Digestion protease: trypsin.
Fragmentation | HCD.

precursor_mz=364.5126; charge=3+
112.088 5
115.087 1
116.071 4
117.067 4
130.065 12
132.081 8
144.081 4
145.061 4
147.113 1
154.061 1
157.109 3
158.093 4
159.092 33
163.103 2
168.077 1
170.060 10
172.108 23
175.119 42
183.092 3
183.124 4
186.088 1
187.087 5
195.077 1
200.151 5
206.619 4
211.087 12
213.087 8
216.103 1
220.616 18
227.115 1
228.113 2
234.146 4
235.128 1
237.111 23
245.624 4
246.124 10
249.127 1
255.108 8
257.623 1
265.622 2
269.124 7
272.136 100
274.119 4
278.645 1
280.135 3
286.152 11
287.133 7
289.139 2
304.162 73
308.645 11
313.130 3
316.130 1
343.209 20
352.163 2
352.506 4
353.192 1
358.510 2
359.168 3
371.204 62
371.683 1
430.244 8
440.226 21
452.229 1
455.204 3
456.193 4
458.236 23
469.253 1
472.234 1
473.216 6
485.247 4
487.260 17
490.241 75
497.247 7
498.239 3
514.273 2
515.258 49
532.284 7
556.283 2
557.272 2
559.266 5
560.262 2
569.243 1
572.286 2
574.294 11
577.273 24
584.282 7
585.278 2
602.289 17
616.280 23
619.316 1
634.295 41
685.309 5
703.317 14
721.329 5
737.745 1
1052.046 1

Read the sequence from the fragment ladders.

The precursor at m/z 364.5126 with charge 3+ has a neutral mass of 1090.516 Da.

The y series goes from the C-terminus, and its starting value is water plus a proton (19.018):
y1 175.119: +156.101 = R
y2 304.162: +129.043 = E
y3 490.241: +186.079 = W
y4 577.273: +87.032 = S
y5 634.295: +57.022 = G
y6 721.329: +87.034 = S
MH+ - last y ion: 370.19 = a stretch that the mass alone does not identify

Starting from a proton (1.007), the b series reads from the N-terminus:
b2 272.136: +271.129 = a gap (could be D + R, in either order)
b3 371.204: +99.068 = V
b4 458.236: +87.032 = S
b5 515.258: +57.022 = G
b6 602.289: +87.031 = S
Spacing between the final b ion and MH+ minus water: 471.22 = a stretch that the mass alone does not identify

These singly charged ions give only part of the sequence: <gap 271.129>VSGSWER.

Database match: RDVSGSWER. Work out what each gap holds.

271.129: RD, 271.128 by calculation
Its calculated mass is 1090.516 Da, and the precursor gives 1090.516.

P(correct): 99%
Labelled peaks: 112.088: imm. R-NH3, 117.067: int. SG-CO, 145.061: int. SG, 157.109: y1-H2O, 158.093: y1-NH3, 159.092: imm. W, 175.119: y1, 220.616: b4-H2O++, 237.111: y3-NH3++, 245.624: y3++, 246.124: int. SW-CO, 249.127: b5-H2O++, 255.108: b2-NH3, 272.136: b2, 274.119: int. SW, 280.135: y4-H2O++, 286.152: y2-H2O, 287.133: y2-NH3, 289.139: y4++, 304.162: y2, 308.645: y5-H2O++, 316.130: int. WE, 343.209: a3, 352.163: y6-H2O++, 353.192: b3-H2O, 358.510: p-H2O+++, 371.204: b3, 430.244: a4, 440.226: b4-H2O, 458.236: b4, 472.234: y3-H2O, 473.216: y3-NH3, 487.260: a5, 490.241: y3, 497.247: b5-H2O, 515.258: b5, 559.266: y4-H2O, 574.294: a6, 577.273: y4, 584.282: b6-H2O, 602.289: b6, 616.280: y5-H2O, 634.295: y5, 703.317: y6-H2O, 721.329: y6